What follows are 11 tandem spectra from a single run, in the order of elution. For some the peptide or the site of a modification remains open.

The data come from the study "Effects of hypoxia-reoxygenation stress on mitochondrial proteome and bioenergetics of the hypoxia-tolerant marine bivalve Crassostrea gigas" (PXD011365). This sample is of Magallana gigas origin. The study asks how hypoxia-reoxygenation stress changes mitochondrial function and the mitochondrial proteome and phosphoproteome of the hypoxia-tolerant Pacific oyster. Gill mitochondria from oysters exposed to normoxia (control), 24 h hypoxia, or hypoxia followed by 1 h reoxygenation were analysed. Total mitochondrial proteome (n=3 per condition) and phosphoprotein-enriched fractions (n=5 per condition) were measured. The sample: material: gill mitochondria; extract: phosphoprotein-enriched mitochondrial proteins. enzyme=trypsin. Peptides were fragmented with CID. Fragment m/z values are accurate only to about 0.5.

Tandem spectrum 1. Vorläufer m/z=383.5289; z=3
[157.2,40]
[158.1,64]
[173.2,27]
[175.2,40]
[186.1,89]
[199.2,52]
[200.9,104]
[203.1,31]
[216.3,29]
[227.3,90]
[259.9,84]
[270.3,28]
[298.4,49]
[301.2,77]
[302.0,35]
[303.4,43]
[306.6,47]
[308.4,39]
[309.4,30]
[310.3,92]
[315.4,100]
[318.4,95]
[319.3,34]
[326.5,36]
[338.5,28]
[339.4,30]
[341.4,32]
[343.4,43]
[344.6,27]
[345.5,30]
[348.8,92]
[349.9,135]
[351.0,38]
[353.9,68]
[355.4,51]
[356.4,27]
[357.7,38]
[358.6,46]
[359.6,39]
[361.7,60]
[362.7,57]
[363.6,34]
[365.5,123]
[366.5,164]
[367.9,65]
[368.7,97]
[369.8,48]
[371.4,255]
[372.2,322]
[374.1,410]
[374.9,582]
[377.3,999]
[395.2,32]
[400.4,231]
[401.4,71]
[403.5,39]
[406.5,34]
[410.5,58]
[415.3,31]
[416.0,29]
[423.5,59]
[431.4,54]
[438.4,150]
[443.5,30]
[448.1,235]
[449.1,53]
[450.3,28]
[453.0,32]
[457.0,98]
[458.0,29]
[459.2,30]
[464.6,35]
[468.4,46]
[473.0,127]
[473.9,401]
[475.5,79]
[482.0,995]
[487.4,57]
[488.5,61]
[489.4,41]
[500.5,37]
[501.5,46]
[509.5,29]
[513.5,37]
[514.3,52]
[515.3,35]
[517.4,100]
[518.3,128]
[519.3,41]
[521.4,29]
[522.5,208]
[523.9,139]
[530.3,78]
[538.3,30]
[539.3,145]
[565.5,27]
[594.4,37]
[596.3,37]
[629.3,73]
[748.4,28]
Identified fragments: -
Putative peptide: unknown

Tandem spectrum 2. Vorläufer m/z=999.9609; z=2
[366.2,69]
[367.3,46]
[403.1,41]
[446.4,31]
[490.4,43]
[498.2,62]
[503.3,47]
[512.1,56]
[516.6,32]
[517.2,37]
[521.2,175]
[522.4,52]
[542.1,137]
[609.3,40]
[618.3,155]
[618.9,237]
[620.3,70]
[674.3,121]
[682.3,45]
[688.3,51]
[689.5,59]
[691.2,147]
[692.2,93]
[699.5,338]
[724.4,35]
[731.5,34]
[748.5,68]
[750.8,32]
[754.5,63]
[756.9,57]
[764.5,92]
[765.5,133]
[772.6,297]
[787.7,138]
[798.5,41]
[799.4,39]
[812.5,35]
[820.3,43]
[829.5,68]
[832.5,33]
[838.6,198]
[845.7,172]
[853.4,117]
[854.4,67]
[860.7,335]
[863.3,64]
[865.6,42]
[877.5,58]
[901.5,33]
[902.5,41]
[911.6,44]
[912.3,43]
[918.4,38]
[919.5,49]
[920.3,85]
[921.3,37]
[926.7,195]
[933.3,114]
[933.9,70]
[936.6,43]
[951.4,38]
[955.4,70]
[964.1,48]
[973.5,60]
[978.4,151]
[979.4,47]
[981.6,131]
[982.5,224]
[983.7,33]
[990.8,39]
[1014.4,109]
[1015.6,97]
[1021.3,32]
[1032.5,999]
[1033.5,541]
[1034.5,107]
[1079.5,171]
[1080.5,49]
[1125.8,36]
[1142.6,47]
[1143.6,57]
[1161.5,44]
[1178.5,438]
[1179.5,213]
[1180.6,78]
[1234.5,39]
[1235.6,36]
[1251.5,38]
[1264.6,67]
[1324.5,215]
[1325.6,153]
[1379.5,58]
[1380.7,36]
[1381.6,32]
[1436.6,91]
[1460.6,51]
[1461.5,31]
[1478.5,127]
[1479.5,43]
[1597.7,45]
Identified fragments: -
Putative peptide: unidentified

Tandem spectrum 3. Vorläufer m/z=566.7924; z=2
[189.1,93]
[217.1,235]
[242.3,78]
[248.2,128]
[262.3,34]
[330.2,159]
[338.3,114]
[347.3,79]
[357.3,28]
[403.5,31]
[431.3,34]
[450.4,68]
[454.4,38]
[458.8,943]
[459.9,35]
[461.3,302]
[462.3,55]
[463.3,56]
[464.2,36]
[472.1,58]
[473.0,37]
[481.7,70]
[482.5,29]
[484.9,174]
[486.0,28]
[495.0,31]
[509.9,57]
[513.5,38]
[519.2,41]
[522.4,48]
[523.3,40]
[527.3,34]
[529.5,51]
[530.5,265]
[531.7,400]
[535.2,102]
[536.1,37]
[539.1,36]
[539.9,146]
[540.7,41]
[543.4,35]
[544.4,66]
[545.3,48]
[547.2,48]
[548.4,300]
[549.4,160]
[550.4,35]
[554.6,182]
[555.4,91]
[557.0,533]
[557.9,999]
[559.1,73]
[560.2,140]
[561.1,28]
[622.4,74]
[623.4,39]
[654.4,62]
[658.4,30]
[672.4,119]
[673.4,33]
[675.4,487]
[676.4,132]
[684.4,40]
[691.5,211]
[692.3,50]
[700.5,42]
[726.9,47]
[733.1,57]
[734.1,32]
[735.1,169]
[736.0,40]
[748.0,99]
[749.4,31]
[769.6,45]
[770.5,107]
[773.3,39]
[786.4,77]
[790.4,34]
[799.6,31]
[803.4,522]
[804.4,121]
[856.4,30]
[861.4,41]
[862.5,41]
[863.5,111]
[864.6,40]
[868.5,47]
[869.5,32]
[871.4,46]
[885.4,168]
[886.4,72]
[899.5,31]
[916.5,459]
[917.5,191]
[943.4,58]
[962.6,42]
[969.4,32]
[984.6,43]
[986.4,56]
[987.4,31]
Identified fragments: -
Putative peptide: none found

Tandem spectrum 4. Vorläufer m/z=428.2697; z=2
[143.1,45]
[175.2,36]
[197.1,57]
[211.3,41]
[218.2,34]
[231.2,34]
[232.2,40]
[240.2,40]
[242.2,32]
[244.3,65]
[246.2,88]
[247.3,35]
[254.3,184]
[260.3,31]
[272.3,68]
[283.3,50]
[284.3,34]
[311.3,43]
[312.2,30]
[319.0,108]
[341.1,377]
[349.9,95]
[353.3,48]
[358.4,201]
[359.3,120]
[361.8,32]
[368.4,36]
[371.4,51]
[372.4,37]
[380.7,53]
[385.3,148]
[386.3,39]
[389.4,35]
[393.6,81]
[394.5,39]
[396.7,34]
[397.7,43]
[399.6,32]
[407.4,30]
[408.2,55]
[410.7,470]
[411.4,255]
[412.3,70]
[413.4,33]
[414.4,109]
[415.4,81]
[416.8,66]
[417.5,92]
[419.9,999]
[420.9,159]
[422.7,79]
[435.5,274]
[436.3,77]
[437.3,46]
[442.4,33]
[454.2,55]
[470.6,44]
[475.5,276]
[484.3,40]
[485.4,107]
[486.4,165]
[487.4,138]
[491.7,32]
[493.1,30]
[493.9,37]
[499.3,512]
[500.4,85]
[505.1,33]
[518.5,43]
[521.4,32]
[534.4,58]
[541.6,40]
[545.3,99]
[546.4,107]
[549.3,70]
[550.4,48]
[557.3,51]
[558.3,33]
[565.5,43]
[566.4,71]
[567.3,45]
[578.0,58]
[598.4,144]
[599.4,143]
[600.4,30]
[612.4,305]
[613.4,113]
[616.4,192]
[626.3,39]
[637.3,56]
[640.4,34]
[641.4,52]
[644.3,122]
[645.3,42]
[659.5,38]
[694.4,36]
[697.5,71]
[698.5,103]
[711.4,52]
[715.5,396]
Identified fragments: -
Putative peptide: unassigned

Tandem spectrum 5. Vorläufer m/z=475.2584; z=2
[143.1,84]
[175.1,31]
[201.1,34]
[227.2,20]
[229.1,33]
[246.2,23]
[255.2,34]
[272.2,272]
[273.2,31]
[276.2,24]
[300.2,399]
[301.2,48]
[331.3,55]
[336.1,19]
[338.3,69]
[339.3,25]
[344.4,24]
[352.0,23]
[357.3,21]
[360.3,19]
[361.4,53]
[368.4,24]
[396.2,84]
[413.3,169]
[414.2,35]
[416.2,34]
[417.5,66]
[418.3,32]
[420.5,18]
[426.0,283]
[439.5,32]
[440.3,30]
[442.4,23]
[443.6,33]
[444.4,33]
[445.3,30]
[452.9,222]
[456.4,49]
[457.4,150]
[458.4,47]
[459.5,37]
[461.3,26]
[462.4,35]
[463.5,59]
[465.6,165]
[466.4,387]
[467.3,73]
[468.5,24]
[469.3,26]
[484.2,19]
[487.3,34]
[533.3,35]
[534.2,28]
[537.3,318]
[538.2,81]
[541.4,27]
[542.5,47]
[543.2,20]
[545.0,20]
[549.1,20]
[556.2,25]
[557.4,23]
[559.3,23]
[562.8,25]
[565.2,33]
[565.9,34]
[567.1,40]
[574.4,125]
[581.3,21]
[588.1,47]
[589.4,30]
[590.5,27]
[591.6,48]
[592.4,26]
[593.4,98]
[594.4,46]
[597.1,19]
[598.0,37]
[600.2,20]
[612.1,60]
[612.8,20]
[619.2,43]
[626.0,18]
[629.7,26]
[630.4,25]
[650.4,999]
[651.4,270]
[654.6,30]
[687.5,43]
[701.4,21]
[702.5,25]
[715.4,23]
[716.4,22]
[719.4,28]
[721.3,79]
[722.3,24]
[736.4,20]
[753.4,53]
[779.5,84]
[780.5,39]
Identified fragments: -
Putative peptide: unassigned

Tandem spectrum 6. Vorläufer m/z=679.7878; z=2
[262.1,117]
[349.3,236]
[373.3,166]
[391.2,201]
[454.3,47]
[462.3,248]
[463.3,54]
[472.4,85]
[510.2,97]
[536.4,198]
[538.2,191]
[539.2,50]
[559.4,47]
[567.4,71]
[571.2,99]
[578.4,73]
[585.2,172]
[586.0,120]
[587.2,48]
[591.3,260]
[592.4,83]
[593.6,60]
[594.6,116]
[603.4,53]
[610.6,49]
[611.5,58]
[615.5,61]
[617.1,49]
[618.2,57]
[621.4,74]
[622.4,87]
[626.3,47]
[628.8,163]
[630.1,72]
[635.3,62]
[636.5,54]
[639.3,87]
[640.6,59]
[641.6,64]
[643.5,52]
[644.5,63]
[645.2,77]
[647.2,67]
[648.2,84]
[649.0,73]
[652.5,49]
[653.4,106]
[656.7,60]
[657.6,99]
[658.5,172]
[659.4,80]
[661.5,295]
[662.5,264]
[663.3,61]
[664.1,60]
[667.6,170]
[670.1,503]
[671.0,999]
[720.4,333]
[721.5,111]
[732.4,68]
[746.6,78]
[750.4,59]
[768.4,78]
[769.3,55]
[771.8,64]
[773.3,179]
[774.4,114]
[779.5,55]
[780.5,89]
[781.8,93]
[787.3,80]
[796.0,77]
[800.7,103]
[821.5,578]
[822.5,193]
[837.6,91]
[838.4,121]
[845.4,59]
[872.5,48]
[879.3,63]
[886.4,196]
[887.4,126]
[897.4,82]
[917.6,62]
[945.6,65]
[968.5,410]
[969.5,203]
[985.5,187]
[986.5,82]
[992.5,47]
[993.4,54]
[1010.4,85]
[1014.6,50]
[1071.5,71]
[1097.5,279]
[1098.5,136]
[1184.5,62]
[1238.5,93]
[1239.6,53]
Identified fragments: -
Putative peptide: no peptide assigned

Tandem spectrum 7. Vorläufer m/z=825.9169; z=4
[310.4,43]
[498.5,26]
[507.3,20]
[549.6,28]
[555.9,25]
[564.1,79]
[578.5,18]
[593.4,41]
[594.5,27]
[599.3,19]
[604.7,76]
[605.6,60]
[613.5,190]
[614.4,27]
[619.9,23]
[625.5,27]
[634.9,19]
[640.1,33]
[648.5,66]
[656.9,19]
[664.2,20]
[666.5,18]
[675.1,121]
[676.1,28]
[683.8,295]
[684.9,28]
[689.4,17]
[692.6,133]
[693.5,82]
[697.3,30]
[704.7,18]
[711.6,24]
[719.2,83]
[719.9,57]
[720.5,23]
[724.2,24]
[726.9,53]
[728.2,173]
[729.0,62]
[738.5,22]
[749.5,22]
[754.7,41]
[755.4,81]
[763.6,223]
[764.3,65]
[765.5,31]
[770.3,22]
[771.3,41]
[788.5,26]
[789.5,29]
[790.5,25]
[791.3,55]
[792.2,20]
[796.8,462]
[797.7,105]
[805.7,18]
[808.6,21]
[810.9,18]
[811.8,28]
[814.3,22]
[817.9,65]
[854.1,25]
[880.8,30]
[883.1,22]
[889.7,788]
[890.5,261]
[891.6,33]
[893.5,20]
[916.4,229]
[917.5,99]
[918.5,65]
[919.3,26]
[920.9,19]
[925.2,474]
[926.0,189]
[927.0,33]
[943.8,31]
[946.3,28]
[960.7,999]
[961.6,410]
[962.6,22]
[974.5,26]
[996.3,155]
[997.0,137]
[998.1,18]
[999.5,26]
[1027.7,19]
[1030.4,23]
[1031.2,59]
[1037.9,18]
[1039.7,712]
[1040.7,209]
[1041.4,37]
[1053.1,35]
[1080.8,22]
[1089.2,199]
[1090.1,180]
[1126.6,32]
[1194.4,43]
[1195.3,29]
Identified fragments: -
Putative peptide: none found

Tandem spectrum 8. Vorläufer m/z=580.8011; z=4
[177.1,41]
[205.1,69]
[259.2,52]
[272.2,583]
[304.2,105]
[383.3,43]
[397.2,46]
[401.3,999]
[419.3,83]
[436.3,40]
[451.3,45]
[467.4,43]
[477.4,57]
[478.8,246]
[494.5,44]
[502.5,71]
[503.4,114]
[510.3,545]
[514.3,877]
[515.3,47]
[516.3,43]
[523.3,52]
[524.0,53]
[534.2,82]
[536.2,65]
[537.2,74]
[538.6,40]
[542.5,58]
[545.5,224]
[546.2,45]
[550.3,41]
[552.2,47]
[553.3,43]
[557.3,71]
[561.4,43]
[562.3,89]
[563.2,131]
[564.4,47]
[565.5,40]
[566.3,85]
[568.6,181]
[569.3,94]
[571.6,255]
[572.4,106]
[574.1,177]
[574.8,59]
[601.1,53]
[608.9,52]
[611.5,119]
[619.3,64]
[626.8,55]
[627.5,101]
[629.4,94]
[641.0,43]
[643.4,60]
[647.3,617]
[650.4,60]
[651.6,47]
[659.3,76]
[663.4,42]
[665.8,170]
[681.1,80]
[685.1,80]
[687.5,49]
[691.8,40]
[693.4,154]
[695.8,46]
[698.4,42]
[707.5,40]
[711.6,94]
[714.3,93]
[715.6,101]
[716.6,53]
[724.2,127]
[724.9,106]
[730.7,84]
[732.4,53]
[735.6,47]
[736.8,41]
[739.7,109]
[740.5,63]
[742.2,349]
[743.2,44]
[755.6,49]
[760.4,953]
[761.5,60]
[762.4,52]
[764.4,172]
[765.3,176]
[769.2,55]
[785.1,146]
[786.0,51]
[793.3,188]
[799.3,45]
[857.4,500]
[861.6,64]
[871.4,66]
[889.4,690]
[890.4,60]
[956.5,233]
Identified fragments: -
Putative peptide: no confident match

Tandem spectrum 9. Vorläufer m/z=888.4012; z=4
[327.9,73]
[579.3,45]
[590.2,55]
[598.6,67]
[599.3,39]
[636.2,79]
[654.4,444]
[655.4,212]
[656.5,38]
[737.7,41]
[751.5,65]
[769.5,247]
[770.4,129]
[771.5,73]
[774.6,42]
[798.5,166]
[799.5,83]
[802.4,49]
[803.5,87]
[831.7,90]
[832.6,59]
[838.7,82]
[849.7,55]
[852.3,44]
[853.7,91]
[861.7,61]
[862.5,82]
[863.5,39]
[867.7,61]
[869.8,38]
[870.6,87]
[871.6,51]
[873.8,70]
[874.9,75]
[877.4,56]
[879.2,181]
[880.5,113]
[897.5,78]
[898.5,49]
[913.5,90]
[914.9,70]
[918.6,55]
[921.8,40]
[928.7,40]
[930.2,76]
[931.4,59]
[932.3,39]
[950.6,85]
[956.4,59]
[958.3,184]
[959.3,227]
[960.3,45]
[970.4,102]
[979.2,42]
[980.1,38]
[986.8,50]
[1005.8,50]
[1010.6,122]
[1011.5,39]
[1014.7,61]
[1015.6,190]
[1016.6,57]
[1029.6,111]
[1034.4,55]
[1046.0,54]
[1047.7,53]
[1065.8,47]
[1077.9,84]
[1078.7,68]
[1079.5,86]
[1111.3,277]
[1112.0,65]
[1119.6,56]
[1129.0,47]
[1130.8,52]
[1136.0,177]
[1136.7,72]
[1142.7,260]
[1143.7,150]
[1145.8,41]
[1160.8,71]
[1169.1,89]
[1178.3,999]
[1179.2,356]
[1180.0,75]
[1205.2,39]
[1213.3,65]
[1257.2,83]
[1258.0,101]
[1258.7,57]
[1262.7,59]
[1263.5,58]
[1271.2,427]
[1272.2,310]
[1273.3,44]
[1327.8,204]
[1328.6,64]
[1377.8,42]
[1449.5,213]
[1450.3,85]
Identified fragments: -
Putative peptide: none found

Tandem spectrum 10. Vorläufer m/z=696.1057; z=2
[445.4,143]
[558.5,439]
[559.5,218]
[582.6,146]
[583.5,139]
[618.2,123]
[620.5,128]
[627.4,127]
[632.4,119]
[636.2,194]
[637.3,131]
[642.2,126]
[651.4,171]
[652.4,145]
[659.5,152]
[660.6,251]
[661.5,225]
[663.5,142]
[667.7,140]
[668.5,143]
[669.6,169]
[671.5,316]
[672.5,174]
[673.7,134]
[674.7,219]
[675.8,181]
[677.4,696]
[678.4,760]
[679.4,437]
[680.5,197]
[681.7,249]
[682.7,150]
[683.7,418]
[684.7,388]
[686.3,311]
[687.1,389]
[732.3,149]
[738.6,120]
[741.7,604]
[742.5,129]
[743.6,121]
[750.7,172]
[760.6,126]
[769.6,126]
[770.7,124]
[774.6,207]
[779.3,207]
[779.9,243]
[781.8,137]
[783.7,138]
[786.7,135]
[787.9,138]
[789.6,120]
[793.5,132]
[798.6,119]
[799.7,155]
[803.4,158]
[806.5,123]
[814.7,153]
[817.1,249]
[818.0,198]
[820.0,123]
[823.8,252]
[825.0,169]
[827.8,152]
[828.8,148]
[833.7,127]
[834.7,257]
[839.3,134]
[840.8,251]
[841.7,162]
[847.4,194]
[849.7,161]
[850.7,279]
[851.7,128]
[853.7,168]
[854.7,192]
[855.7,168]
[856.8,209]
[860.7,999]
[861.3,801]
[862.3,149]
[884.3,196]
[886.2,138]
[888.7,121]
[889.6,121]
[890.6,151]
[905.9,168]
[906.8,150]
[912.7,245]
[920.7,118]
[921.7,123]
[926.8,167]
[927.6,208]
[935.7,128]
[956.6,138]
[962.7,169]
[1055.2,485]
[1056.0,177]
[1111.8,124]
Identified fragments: -
Putative peptide: no reliable match

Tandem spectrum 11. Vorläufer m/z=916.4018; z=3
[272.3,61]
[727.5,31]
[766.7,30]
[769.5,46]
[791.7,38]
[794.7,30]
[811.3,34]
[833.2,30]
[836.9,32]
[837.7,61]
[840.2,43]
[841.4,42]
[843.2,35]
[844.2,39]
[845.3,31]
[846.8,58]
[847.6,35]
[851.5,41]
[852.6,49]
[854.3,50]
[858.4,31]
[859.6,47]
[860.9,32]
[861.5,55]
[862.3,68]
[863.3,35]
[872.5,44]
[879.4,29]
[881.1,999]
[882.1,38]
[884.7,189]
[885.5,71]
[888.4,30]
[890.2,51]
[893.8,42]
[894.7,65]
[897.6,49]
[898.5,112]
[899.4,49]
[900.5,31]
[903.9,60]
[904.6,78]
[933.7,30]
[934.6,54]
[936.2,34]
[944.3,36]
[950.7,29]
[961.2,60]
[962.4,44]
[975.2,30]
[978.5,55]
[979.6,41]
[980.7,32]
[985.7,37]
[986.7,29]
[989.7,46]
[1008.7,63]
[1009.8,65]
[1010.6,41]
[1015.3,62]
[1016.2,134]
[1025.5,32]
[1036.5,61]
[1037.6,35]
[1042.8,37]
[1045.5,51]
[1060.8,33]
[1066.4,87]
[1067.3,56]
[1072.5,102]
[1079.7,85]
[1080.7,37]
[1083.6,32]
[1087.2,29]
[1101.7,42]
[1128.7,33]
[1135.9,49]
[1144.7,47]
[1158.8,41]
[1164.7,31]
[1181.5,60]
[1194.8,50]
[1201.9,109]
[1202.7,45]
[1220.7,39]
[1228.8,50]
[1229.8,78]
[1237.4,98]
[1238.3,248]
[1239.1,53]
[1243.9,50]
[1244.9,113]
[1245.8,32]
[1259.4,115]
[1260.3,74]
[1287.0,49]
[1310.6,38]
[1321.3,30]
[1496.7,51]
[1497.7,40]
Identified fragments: -
Putative peptide: not identified